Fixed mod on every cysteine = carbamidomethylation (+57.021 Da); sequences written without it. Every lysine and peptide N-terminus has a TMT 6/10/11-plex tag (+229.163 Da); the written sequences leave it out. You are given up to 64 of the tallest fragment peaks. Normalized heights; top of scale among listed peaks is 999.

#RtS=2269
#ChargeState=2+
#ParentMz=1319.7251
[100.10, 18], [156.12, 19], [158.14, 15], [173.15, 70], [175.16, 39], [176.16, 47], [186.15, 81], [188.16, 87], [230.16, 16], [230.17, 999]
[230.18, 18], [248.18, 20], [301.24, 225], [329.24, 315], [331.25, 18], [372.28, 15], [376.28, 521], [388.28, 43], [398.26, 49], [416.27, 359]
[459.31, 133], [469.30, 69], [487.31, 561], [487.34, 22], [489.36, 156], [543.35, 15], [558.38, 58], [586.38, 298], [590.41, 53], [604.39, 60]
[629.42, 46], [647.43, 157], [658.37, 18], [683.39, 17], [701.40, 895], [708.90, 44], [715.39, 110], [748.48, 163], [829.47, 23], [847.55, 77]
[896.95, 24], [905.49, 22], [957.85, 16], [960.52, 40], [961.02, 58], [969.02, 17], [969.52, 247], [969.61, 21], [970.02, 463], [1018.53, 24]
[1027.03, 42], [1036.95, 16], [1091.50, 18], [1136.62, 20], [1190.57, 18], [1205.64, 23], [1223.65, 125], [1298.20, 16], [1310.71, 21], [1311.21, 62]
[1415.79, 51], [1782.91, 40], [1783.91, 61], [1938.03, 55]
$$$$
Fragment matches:
376.28 → y1
489.36 → y2
590.41 → y3
647.43 → y4
748.48 → y5
847.55 → y6
1136.62 → y8
1223.65 → y9
905.49 → y13^2
1938.03 → y15
969.52 → y15^2
1027.03 → y16^2
329.24 → b1
416.27 → b2
487.31 → b3
586.38 → b4
701.40 → b5
829.47 → b7
1415.79 → b11
629.42 → y4-H2O
1205.64 → y9-H2O
960.52 → y15-H2O^2
961.02 → y15-NH3^2
1018.53 → y16-NH3^2
398.26 → b2-H2O
469.30 → b3-H2O
683.39 → b5-H2O
301.24 → a1
388.28 → a2
459.31 → a3
558.38 → a4
1310.71 → parent-H2O^2
1311.21 → parent-NH3^2
543.35 → int. GAGK
230.17 → intact tag
970.02 → y15^2 13C
Top hit: VSAVN(deam)GAGKGDSCEVTGTIK
How sure: secure, 99%
Modified residues: deamidation on N5 | Chemical formula: C103[13C]12H195N26[15N]3O38S | Share of listed intensity explained: 87% | Observed mass: 2637.436 Da | Stretches of unproven order: G6-A7, G8-D11, C13-E14

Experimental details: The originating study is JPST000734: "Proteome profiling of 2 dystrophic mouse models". Sample source (organism): Mus musculus. Conditions of this sample: strain: C57BL/6 background; material: tibialis anterior muscle; health: mixed: healthy and Duchenne muscular dystrophy models; time: 16 weeks of age; multiplexed genotypes: wild type, mdx, mdx52 (3 mice each); fraction: IEF fraction 45. Enzyme: trypsin. Fragmentation was carried out by HCD, with Q Exactive as the instrument.